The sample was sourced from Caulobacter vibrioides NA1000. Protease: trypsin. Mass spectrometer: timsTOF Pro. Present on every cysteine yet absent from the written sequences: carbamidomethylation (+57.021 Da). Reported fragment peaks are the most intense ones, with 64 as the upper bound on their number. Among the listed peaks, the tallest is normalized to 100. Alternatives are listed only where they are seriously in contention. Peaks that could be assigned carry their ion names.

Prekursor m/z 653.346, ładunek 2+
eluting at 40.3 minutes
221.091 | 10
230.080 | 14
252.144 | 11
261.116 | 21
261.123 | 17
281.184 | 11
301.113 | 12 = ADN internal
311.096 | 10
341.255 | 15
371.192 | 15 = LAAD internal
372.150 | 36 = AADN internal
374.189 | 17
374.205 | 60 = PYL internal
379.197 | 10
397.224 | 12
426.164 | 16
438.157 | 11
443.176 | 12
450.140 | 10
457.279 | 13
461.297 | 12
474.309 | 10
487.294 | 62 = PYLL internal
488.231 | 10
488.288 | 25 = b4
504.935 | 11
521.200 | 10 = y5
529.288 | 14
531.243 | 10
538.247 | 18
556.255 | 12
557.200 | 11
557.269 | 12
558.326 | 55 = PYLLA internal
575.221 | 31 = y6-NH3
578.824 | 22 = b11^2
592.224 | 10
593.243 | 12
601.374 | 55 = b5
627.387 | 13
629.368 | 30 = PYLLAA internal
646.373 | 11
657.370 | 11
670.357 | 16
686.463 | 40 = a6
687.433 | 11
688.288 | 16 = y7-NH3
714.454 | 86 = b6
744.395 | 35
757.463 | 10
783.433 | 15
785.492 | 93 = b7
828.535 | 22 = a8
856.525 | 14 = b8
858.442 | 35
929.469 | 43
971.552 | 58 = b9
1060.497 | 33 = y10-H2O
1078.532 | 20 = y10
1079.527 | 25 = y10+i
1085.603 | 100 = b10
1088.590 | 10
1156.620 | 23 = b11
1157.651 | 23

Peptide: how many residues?
The peptide has 12 residues.

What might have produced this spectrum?
KVPYLLAADNAM
Match probability: 0.99

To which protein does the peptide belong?
Cytochrome c oxidase subunit 2 (coxB, A0A0H3CF54), residues 173 to 184.

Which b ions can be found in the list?
b4, b5, b6, b7, b8, b9, b10 and b11.

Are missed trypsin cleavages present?
Yes, 1: after K1.